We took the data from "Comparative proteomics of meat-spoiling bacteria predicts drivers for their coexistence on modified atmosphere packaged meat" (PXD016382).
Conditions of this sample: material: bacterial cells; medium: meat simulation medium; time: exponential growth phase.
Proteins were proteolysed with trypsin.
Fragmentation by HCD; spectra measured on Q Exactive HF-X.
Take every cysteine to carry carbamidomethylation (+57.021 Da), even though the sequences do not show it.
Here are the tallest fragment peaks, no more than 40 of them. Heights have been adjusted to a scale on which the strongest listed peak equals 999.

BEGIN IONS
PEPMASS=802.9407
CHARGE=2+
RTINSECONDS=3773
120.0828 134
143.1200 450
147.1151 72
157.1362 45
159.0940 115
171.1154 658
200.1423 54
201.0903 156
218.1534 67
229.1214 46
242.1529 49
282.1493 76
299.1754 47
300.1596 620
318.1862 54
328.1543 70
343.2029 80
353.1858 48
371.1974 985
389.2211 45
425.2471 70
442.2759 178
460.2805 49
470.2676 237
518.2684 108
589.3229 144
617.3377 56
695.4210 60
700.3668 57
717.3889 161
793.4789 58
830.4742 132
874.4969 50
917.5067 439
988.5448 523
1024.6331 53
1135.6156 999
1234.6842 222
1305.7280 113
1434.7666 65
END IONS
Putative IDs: {"AVEAVFASIQET(+27.99)LAK": "90%"}
Modifications: formylation on T12 | Formula: C72H117N17O24 | Theoretical neutral mass: 1603.8457 Da | Cleavages seen: 12 of 14
Fragment assignments: 120.0828 = immonium F; 143.1200 = a2; 147.1151 = y1; 171.1154 = b2; 200.1423 = y2-H2O; 201.0903 = int EA; 218.1534 = y2; 229.1214 = int VE; 242.1529 = int IQ; 282.1493 = b3-H2O; 300.1596 = b3; 318.1862 = int AVF; 343.2029 = a4; 353.1858 = b4-H2O; 371.1974 = b4; 389.2211 = int AVFA; 442.2759 = y4-H2O; 460.2805 = y4; 470.2676 = b5; 589.3229 = y5; 617.3377 = b6; 700.3668 = y6-NH3; 717.3889 = y6; 830.4742 = y7; 917.5067 = y8; 988.5448 = y9; 1135.6156 = y10; 1234.6842 = y11; 1305.7280 = y12; 1434.7666 = y13